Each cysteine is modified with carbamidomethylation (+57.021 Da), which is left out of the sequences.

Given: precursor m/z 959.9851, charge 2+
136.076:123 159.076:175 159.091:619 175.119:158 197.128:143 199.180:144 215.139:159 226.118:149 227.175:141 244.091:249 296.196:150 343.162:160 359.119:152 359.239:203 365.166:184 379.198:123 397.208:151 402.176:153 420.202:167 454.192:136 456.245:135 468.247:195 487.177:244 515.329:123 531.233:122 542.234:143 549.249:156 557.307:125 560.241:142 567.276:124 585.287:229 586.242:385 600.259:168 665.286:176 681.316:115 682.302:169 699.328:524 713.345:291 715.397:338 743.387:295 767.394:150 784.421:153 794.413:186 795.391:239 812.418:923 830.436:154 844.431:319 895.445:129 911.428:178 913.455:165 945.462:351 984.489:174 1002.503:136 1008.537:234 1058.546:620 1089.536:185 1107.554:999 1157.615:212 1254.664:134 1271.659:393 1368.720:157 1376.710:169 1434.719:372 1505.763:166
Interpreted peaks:
365.166,y4
665.286,y7 +GGW
911.428,y9 +VF
1107.554,y11 +PV
227.175,b2 +LI
585.287,b5 +DQD
713.345,b6 +Q
812.418,b7 +V
1008.537,b9 +PV
1254.664,b11 +VF
1368.720,b13 +GG
159.076,y2-H2O
1089.536,y11-H2O
567.276,b5-H2O
794.413,b7-H2O
795.391,b7-NH3
199.180,a2
784.421,a7
296.196,int VPV
343.162,int DQV
359.119,int DQD
402.176,int GGWT
487.177,int DQDQ
557.307,int PVVFGG
159.091,imm W
Best match: LIDQDQVPVVFGGWTSAS
Conf.: 0.90
Runners-up: none found
PTMs: none | Formula: C87H131N21O28 | Monoisotopic mass: 1917.9472 Da | Precursor error: +4.4 ppm | Backbone bonds with an ion: 8 of 17 | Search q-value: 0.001 | Order taken from the database: D3-D5, P8-V9, V10-F11, T15-S18

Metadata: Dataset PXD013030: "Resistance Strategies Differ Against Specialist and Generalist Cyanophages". Conditions of this sample: organism: Synechococcus; treatment: cyanophage infection. Digest: trypsin. Mass spectrometer Q Exactive, fragmentation HCD.